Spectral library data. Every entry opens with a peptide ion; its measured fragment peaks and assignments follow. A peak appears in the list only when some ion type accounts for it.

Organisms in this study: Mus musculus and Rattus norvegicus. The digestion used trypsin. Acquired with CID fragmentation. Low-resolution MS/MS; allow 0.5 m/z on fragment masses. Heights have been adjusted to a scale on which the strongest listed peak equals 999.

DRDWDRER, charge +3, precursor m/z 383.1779
```text
344.9 | 999 [b5++ or y7+++]
230.7 | 439 [y3++]
387.1 | 219 [b3]
487.3 | 208 [b7++]
438.8 | 195 [y6++]
175.1 | 139 [y1]
272.1 | 139 [b2]
304.2 | 128 [y2]
255.1 | 105 [b2-NH3]
688.3 | 98 [b5]
286.1 | 71 [y2-H2O]
573.2 | 57 [b4]
422.7 | 54 [b6++]
159.0 | 53 [imm(W)]
```
Confidence in the match: firm